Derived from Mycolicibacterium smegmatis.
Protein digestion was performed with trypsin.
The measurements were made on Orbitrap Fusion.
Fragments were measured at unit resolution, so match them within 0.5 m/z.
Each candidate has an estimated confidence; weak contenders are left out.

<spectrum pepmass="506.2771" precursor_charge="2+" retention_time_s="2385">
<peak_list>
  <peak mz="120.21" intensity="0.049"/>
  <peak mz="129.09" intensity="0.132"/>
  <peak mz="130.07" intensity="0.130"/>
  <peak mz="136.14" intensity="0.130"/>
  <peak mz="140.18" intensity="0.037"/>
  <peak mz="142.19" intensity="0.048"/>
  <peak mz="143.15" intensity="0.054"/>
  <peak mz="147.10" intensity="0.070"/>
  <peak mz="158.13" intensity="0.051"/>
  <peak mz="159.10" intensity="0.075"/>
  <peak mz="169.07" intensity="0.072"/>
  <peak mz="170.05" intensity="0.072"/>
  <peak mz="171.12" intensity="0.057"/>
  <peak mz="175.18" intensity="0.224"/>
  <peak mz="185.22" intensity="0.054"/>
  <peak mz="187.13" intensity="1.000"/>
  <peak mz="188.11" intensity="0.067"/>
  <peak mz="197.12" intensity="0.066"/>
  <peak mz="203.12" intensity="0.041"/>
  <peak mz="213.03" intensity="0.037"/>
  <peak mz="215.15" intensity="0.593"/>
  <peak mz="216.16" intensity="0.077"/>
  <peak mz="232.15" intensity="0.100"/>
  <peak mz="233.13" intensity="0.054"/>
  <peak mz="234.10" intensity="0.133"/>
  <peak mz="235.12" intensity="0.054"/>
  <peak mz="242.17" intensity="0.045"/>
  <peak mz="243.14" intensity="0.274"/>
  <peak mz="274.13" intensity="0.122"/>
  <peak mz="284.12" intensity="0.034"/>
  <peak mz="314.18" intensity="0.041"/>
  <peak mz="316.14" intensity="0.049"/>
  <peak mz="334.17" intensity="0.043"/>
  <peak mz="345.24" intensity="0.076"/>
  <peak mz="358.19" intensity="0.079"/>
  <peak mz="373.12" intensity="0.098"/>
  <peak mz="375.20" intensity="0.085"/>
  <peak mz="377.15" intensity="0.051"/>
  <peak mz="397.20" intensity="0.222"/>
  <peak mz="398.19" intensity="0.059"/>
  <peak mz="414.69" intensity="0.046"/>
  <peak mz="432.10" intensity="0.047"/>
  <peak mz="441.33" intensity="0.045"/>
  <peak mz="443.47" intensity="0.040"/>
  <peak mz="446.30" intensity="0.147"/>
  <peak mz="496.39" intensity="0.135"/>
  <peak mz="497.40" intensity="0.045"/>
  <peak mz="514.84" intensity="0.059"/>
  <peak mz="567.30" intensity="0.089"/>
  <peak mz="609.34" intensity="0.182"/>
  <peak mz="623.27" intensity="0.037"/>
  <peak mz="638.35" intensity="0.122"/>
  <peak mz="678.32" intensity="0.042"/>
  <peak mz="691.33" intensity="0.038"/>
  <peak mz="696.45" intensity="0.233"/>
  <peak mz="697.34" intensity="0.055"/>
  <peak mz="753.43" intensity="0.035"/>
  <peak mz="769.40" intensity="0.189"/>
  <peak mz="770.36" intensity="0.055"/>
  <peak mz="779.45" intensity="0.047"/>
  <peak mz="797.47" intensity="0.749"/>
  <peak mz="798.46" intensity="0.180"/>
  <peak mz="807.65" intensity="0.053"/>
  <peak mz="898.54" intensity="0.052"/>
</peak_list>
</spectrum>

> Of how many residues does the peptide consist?
The peptide is 9 residues long.

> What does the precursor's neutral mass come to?
M = (m/z − 1.00728) × 2 = 1010.540 Da.

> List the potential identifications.
1. TLTSYASLR (confidence 0.99)

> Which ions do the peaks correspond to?
175.18 [y1]; 375.20 [y3]; 446.30 [y4]; 609.34 [y5]; 696.45 [y6]; 797.47 [y7]; 215.15 [b2]; 316.14 [b3]; 158.13 [y1-NH3]; 358.19 [y3-NH3]; 678.32 [y6-H2O]; 779.45 [y7-H2O]; 197.12 [b2-H2O]; 187.13 [a2]; 136.14 [imm. Y]; 697.34 [y6 iso1]; 798.46 [y7 iso1]